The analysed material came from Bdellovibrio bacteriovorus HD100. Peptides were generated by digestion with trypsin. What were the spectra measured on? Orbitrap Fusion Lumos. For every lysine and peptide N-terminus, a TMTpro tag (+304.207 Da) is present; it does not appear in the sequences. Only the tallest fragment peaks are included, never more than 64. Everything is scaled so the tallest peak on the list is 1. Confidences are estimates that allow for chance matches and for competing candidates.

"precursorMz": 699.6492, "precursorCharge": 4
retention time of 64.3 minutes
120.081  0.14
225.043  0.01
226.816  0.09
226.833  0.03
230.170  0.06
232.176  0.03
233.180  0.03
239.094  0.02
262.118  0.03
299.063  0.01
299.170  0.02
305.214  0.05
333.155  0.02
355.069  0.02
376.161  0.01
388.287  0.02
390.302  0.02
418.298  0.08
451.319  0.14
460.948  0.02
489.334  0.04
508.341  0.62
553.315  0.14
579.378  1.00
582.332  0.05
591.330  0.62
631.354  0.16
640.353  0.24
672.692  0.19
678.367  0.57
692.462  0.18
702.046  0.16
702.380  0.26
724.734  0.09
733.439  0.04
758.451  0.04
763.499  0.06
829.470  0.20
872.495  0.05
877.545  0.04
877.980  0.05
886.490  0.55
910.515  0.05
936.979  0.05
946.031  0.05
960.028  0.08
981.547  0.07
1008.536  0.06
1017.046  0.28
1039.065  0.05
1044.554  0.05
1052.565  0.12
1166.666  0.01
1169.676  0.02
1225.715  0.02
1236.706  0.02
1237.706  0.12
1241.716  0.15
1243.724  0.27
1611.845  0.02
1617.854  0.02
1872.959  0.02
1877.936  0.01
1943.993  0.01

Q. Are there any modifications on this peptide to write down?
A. None to report.

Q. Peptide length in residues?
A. 16 residues in total.

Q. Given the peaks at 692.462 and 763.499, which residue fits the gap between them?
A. Delta = 71.037; match: alanine (A) (residue mass 71.037).

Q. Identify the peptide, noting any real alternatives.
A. RKELMNYNNFNAIAGK
Probability correct: 0.99

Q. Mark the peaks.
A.
120.08: immonium F
262.12: int(NF)
299.17: int(NAI)
305.21: intact tag
333.16: int(FNA)
376.16: int(NNF)
451.32: y1
460.95: b6³⁺
508.34: y2
553.32: b8³⁺
579.38: y3
591.33: b9³⁺
640.35: b10³⁺
678.37: b11³⁺
692.46: y4
702.05: b12³⁺
702.38: b12³⁺ M+1
763.50: y5
829.47: b8²⁺
877.55: y6
877.98: b9-NH3²⁺
886.49: b9²⁺
960.03: b10²⁺
1008.54: b11-NH3²⁺
1017.05: b11²⁺
1052.57: b12²⁺